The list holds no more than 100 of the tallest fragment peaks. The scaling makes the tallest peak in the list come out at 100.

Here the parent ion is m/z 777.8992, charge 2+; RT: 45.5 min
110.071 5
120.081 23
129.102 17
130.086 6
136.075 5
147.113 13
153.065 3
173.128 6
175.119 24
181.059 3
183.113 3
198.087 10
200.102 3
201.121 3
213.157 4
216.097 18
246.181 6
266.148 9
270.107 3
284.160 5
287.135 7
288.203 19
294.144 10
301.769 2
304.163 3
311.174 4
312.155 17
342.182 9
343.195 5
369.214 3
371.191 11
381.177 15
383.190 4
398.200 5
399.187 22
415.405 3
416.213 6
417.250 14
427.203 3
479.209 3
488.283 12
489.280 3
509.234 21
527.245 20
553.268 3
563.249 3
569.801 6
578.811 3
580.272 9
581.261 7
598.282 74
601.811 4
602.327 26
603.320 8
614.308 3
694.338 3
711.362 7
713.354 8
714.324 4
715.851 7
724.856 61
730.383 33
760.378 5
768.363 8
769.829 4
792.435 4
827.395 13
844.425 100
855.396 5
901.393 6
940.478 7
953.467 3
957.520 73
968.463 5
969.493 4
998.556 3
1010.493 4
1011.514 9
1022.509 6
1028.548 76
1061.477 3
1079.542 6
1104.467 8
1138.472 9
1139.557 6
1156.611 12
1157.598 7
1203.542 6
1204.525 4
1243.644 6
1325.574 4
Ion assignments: y1+ (175.119); y2+ (288.203); y3+ (417.250); y4+ (488.283); y5+ (602.327); y6+ (730.383); y7+ (844.425); y8+ (957.520); y9+ (1028.548); y10+ (1156.611); y10++ (578.811); y11+ (1243.644); b3+ (312.155); b4+ (399.187); b5+ (527.245); b6+ (598.282); b7+ (711.362); b9+ (953.467); y6-NH3+ (713.354); y7-NH3+ (827.395); y8-NH3+ (940.478); y9-NH3+ (1011.514); y10-H2O++ (569.801); b2-H2O+ (181.059); b3-H2O+ (294.144); b4-H2O+ (381.177); b5-H2O+ (509.234); b6-H2O+ (580.272); b6-NH3+ (581.261); b7-NH3+ (694.338); a3+ (284.160); a4+ (371.191); int(SQ-H2O) (198.087); int(QA) (200.102); int(SQ) (216.097); int(SQA) (287.135); int(SLSQ) (416.213)
Peptide: (pyro)-QSLSQALNQNAELR (prob. 0.99)
Backbone bonds with an ion: 11 of 13
Taxon: Homo sapiens
Measured neutral mass: 1553.784 Da
Residues the ladder does not order: Q1-L3

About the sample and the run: Biological source: Homo sapiens. Conditions of this sample: material: cell lysate affinity pull-down. Protein digestion was performed with trypsin. Peptides were fragmented with HCD and the spectra were recorded on Q Exactive Plus.